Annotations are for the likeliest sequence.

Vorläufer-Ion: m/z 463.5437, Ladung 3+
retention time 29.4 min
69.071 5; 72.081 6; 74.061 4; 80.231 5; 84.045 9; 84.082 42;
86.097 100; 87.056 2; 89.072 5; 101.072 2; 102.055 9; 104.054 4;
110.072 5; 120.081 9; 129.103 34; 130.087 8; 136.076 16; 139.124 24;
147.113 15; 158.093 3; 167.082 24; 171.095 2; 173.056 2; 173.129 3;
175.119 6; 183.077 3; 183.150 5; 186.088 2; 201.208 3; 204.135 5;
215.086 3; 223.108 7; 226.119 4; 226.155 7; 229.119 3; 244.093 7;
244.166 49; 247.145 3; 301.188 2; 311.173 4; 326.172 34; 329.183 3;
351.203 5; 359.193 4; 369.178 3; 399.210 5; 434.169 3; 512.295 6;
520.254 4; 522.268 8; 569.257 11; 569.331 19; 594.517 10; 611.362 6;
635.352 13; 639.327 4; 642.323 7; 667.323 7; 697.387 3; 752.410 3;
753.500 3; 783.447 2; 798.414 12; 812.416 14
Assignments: 74.061 -> y1++; 84.045 -> immonium E-H2O; 84.082 -> immonium K-NH3; 87.056 -> immonium N; 101.072 -> immonium Q; 102.055 -> a1+; 104.054 -> immonium M; 120.081 -> immonium F; 129.103 -> y1-H2O+; 130.087 -> y1-NH3+; 136.076 -> immonium Y; 147.113 -> y1+; 204.135 -> y2+; 351.203 -> y3+; 642.323 -> y5+
Candidate peptides:
* EMEDNKYQFGK | 90%
Modifications: none; Chemical formula: C60H89N15O21S; Calculated mass: 1387.6078 Da; Matched intensity: 27%; Backbone bonds with an ion: 4 of 10; From protein: Histidine ammonia-lyase (hutH, A0AAE6M7T2); Residues: 451-461; Order not shown by the fragments: E1-K6, Y7-Q8

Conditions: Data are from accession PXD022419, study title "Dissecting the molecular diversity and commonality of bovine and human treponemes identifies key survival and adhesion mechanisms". Sample details: organism: Treponema phagedenis; material: cell pellet. Cleaved with trypsin. Acquisition was done on Q Exactive.